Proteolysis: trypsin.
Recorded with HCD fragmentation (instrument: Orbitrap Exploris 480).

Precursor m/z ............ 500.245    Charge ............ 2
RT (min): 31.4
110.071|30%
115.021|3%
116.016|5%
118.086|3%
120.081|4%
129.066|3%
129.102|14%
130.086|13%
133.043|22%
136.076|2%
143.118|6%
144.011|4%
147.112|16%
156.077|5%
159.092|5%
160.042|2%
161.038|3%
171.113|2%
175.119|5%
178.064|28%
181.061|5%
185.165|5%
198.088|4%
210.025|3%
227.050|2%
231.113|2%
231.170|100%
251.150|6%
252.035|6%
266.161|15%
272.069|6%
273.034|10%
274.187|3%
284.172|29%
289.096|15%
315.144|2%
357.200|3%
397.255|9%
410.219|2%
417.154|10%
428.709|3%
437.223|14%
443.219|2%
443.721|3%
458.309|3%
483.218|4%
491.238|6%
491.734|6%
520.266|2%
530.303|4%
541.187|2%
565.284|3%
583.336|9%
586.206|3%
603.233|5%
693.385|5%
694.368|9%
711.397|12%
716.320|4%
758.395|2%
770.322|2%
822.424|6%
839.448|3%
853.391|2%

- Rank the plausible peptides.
  C(+57.02)QQWLHK
Estimated probability: 99%

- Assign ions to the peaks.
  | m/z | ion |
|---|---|
| 110.071 | imm. H |
| 284.172 | y2 |
| 133.043 | a1 |
| 147.112 | y1 |
| 289.096 | b2 |
| 266.161 | y2-H2O |
| 129.102 | y1-H2O |
| 130.086 | y1-NH3 |
| 711.397 | y5 |
| 417.154 | b3 |
| 694.368 | y5-NH3 |
| 397.255 | y3 |
| 583.336 | y4 |
| 272.069 | b2-NH3 |
| 822.424 | y6-NH3 |
| 491.734 | prec-NH3++ |
| 491.238 | prec-H2O++ |
| 251.150 | internal-LH |
| 159.092 | imm. W |
| 603.233 | b4 |
| 716.320 | b5 |
| 839.448 | y6 |
| 586.206 | b4-NH3 |
| 565.284 | internal-QWLH |
| 315.144 | internal-QW |

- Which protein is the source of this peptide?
  Napin-1 (P01091, Brassica napus), residues 16 to 22 (other genes whose proteins hold it: 27).

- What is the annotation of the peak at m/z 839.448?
  What appears at m/z 839.448 is y6, namely the last 6 residues (QQWLHK), charge 1+.